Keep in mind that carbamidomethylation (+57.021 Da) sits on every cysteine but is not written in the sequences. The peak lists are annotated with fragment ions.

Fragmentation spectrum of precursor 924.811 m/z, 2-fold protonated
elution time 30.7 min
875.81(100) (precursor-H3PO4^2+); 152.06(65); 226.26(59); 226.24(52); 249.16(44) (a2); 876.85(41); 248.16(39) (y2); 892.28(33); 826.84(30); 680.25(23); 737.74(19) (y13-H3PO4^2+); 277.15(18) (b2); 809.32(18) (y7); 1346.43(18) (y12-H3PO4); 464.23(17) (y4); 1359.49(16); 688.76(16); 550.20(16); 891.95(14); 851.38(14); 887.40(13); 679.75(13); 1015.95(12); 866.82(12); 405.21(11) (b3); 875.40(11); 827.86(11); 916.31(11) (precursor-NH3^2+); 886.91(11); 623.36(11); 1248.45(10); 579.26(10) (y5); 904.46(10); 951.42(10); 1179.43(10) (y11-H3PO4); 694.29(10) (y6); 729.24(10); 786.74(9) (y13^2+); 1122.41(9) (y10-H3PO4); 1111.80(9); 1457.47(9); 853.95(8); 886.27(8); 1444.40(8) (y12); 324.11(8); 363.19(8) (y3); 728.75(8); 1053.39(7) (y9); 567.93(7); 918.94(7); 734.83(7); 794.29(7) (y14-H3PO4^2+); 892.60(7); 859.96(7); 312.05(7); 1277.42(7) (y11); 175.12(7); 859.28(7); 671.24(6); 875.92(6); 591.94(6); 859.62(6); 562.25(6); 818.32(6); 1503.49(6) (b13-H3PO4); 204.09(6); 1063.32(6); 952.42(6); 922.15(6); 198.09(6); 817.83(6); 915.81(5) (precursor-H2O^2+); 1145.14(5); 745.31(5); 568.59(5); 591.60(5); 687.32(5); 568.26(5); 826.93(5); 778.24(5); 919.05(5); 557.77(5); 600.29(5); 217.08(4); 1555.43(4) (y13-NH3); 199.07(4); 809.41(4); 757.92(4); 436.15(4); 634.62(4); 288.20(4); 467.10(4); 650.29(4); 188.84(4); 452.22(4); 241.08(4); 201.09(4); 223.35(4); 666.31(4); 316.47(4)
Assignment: YLQS(ph)GS(ph)EDDDDTDTK
Assignment confidence: 99%
Also possible: nothing close
Molecular formula: C67H103N17O40P2
Monoisotopic mass: 1847.6023 Da
Share of listed intensity explained: 33%
Cleavages seen: 10 of 14
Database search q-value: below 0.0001
Neutral mass: 1847.607 Da

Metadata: Origin (species): Arabidopsis thaliana. Proteolytic enzyme: trypsin. Setup: Q Exactive, HCD.